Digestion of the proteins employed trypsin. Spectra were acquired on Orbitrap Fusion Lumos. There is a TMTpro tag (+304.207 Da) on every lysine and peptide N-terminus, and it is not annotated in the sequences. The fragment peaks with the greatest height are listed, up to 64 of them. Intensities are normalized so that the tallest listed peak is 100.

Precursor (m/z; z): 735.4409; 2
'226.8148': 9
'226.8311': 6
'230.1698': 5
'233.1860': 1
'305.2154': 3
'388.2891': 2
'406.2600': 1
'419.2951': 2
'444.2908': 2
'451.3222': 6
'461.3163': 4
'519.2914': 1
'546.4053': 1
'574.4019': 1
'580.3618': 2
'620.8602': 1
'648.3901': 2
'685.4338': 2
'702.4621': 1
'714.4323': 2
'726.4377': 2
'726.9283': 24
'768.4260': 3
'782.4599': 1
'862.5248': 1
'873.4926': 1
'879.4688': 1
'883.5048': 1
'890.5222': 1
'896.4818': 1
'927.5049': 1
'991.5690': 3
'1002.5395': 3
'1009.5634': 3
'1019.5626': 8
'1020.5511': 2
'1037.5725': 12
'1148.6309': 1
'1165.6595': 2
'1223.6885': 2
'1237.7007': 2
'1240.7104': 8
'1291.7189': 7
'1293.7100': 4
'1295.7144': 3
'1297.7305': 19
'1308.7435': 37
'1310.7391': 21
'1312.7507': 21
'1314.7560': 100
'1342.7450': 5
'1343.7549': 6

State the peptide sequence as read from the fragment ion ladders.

Neutral precursor mass: 1468.867 Da, from m/z 735.4409 at charge 2+.

In the y series, reading runs from the C-terminus and begins at water plus a proton (19.018):
y1 451.3222: +432.3044 = K(+304.21)
y2 580.3618: +129.0396 = E
y4 768.4260: +188.0642 = a gap (could be G + M, or S + T, in either order)
y5 896.4818: +128.0558 = Q
y6 1009.5634: +113.0816 = L/I
Step from the last y ion to MH+: 460.31 = R with the terminal +304.21

b series (read from the N-terminus; start 1.007, a proton):
b1 461.3163: +460.3090 = R with the terminal +304.21
b2 574.4019: +113.0856 = L/I
b3 702.4621: +128.0602 = Q
b5 890.5222: +188.0601 = a gap (could be G + M, or S + T, in either order)
b6 1019.5626: +129.0404 = E
MH+ minus water minus the last b ion: 432.30 = K(+304.21)

That gives RLQ[gap 188.0601]EK; these steps do not settle the rest. Leu and Ile weigh the same, so both are written L.

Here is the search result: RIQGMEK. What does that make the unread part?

GM weighs 188.062, for the gap of 188.0601.
The peptide's calculated mass is 1468.868 Da.

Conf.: 99%
Peaks accounted for:
y1+ 451.32
y2+ 580.36
y4+ 768.43
y5+ 896.48
y6+ 1009.56
b1+ 461.32
b2+ 574.40
b3+ 702.46
b5+ 890.52
b6+ 1019.56
y5-NH3+ 879.47
y6-H2O+ 991.57
b3-NH3+ 685.43
b5-NH3+ 873.49
b6-NH3+ 1002.54
a2+ 546.41
a5+ 862.52
prec-H2O++ 726.44
prec-NH3++ 726.93
whole tag 305.22